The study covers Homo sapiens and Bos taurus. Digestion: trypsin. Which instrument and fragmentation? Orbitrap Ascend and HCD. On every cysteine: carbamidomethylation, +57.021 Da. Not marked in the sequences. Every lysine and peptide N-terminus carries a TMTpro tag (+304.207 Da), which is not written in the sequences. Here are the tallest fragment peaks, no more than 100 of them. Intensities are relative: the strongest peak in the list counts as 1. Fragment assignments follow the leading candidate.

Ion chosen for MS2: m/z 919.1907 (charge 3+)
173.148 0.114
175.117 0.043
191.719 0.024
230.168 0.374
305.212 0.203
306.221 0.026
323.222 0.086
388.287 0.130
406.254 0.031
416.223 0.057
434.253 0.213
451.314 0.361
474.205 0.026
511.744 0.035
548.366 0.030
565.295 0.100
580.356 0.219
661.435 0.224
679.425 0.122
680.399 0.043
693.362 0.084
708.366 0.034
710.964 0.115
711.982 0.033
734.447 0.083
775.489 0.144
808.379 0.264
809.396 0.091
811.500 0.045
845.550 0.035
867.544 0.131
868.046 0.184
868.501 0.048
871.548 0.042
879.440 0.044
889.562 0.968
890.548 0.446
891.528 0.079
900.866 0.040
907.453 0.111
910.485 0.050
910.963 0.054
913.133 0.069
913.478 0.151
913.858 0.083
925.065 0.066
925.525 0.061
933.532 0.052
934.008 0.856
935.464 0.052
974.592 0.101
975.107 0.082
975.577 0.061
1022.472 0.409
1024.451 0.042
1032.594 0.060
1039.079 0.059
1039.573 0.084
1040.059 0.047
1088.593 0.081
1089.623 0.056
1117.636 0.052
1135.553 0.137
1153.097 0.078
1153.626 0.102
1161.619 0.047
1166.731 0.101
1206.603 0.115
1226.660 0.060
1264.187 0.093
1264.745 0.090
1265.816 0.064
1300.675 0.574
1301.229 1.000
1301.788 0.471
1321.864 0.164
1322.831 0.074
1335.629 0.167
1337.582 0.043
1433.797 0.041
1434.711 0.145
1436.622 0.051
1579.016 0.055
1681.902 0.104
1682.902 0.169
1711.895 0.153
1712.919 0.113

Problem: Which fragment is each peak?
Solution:
889.562,y5
934.008,b11^2+
1022.472,b6
451.314,y1
808.379,b4
661.435,y6^2+
580.356,y2
434.253,b1
305.212,cleaved tag
868.046,y10^2+ M+1
1335.629,b9
1321.864,y6
1434.711,b10
775.489,y8^2+
1135.553,b7
867.544,y10^2+
679.425,y3
1206.603,b8
710.964,y7^2+
907.453,b5
974.592,y12^2+
565.295,b2
693.362,b3
1039.573,b13^2+ M+1
1088.593,b14^2+
925.065,y11^2+
1039.079,b13^2+
871.548,y5-H2O
406.254,a1

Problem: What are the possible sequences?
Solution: EMQDVDLAEVKPLVEK - very strong, 99%

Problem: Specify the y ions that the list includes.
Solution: y1, y2, y3, y5, y6, y7, y8, y10, y11 and y12.

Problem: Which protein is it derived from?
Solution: Protein NDRG1 (NDRG1, Q92597, Homo sapiens), residues 4 to 19.

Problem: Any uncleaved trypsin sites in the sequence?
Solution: Zero.

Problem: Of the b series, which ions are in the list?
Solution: b1, b2, b3, b4, b5, b6, b7, b8, b9, b10, b11, b13 and b14.